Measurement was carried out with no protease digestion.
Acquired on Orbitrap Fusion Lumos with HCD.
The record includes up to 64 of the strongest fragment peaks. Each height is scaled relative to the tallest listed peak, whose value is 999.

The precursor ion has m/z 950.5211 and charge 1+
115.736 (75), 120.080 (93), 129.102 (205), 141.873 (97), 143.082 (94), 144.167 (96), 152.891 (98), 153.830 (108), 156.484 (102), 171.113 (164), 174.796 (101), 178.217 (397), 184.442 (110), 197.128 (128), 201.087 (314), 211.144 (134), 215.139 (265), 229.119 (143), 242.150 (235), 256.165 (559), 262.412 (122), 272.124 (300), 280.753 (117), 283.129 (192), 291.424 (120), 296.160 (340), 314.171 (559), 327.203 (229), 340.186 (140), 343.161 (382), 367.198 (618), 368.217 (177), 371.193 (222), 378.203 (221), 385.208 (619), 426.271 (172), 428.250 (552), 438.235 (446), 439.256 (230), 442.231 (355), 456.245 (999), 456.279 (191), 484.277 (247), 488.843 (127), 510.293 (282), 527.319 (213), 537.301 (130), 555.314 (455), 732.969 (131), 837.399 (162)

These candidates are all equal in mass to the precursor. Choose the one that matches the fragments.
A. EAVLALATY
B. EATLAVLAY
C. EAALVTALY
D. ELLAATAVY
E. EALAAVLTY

Candidate E: EALAAVLTY.

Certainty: 0.99
Peak identities:
- b5, 456.245
- b4, 385.208
- b4-H2O, 367.198
- b3, 314.171
- internal ALA, 256.165
- a5, 428.250
- b6, 555.314
- b5-H2O, 438.235
- b2, 201.087
- internal AAV, 242.150
- internal ALAA, 327.203
- y3-H2O, 378.203
- a6, 527.319
- y2, 283.129
- b6-H2O, 537.301